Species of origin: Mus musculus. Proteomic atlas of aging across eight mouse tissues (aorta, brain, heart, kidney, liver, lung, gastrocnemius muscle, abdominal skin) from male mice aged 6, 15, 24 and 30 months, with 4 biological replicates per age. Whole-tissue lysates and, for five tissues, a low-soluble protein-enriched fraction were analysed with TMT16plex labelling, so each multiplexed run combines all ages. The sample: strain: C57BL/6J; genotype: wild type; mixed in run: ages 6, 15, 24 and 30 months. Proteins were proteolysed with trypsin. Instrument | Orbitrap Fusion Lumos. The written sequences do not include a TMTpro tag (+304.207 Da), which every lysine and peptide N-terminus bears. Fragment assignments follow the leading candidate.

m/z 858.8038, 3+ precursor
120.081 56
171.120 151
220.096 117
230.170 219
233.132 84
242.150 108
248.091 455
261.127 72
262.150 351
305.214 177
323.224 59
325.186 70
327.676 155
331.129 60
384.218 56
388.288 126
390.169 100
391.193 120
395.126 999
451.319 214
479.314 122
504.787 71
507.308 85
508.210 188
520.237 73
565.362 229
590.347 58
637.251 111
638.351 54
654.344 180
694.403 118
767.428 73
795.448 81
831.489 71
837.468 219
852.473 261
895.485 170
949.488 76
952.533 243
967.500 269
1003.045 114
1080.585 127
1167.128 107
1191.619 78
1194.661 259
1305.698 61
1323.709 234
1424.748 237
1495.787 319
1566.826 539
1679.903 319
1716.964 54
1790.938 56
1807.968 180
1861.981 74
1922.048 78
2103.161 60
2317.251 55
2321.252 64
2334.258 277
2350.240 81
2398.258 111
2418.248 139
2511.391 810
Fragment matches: 262.150 [y2]; 305.214 [whole tag]; 391.193 [y3]; 520.237 [y4]; 654.344 [b3]; 767.428 [b4]; 895.485 [b5]; 952.533 [y5]; 1194.661 [y7]; 1305.698 [y8-H2O]; 1323.709 [y8]; 1424.748 [y9]; 1495.787 [y10]; 1566.826 [y11]; 1679.903 [y12]; 1790.938 [y13-NH3]; 1807.968 [y13]
Rank 1: SVM[+31.9898]LQIAATELEKEESR
Est. probability: 90%
Runners-up: none
Theoretical neutral mass: 2573.3868 Da | Error: +1.1 ppm | Intensity explained: 33% | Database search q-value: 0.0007 | From protein: Troponin I, fast skeletal muscle (Tnni2, P13412) | Residues: 20-36 | Species: Mus musculus | Residues the ladder does not order: S1-M3, L11-E12, S16-R17